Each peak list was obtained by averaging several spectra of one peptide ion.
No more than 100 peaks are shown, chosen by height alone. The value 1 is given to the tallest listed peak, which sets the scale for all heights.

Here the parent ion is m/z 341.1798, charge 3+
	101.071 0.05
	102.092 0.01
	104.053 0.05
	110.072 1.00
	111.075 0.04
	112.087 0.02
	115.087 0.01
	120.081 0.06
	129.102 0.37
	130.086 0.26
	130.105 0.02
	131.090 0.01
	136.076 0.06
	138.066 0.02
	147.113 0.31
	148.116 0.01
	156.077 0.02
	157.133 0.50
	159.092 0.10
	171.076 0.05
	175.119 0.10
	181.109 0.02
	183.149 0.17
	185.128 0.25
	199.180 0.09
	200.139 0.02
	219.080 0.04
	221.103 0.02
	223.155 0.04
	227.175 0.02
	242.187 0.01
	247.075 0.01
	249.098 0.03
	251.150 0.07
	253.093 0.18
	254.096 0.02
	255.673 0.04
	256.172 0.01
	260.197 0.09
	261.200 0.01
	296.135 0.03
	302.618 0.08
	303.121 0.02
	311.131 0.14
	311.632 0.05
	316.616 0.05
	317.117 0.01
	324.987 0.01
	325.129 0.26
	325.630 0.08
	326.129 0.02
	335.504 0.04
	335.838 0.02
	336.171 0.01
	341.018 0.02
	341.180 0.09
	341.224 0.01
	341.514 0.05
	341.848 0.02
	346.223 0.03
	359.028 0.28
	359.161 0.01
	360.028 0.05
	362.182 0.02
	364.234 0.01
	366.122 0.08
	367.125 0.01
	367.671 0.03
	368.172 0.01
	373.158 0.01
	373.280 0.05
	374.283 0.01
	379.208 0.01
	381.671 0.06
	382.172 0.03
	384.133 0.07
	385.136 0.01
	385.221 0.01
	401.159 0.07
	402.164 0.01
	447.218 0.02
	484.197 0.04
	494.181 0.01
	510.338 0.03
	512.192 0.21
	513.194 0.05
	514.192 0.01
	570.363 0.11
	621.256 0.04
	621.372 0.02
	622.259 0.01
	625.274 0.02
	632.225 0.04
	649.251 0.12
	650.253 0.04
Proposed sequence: HDMQHLLK, confident, 99%
Formula: C44H72N14O12S | Calculated monoisotopic mass: 1020.5175 Da | Backbone bonds with an ion: 6 of 7 | Protein match: UPF0227 protein YcfP (ycfP, P0A8E1) | Protein positions: 41-48 | Order not shown by the fragments: H1-D2
Explained peaks: 101.071 -> Imm-Q; 104.053 -> Imm-M; 110.072 -> Imm-H; 111.075 -> Imm-H 13C; 129.102 -> y1-18; 130.086 -> y1-17; 130.105 -> y1-18 13C; 131.090 -> y1-17 13C; 147.113 -> y1; 148.116 -> y1 13C; 199.180 -> internal LL-28; 219.080 -> internal DM-28; 223.155 -> internal HL-28; 227.175 -> internal LL; 242.187 -> y2-18; 247.075 -> internal DM; 251.150 -> internal HL; 253.093 -> b2; 254.096 -> b2 13C; 255.673 -> y4^2; 256.172 -> y4^2 13C; 260.197 -> y2; 261.200 -> y2 13C; 316.616 -> b5-17^2; 317.117 -> b5-17^2 13C; 325.129 -> b5^2; 325.630 -> b5^2 13C; 326.129 -> b5^2 13C2; 335.504 -> prec-17^3; 335.838 -> prec-17^3 13C; 336.171 -> prec-17^3 13C2; 341.180 -> prec^3; 341.514 -> prec^3 13C; 341.848 -> prec^3 13C2; 364.234 -> internal HLL; 366.122 -> b3-18; 367.125 -> b3-18 13C; 373.158 -> b6-17^2; 373.280 -> y3; 374.283 -> y3 13C; 379.208 -> internal QHL; 381.671 -> b6^2; 382.172 -> b6^2 13C; 384.133 -> b3; 385.136 -> b3 13C; 385.221 -> y6^2; 484.197 -> a4; 494.181 -> b4-18; 510.338 -> y4; 512.192 -> b4; 513.194 -> b4 13C; 514.192 -> b4 13C2; 621.256 -> a5; 621.372 -> y5-17; 622.259 -> a5 13C; 632.225 -> b5-17; 649.251 -> b5; 650.253 -> b5 13C

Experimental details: The biological source of the sample is Escherichia coli. Fragment ions were generated by HCD.